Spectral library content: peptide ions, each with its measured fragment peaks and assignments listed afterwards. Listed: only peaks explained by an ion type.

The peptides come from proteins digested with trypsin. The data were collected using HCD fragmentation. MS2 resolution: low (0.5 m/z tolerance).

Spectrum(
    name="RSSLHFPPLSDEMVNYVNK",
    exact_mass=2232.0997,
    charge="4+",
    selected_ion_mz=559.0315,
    moz=[244.06,261.17,360.31,523.19,581.31,619.25,637.24,728.35,729.18],
    rel_int=[26.1,36.5,22.9,27.8,44.6,47.9,53.6,100.0,30.7],
    label=["b2","y2","y3","y4","b5","b11^2 or y5-H2O","y5","b6","b6 isotope"]
)
Chance of being right: 0.99

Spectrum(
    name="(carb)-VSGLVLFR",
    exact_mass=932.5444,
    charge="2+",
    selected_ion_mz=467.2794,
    moz=[115.12,143.05,158.14,175.12,212.04,213.01,230.10,269.07,287.06,322.09,418.21,435.23,534.28,535.20,647.35,704.40,705.32,774.45,791.44,792.41],
    rel_int=[78.9,31.9,5.6,29.0,3.9,8.5,5.9,22.6,10.7,11.0,12.9,21.7,34.6,7.6,12.1,28.8,9.7,5.0,100.0,16.5],
    label=["a1","b1","y1-NH3","y1","b2-H2O","b2-NH3","b2","b3-H2O","b3","y2","y3-NH3","y3","y4","y4 isotope","y5","y6","y6 isotope","y7-NH3","y7","y7 isotope"]
)
Chance of being right: 0.85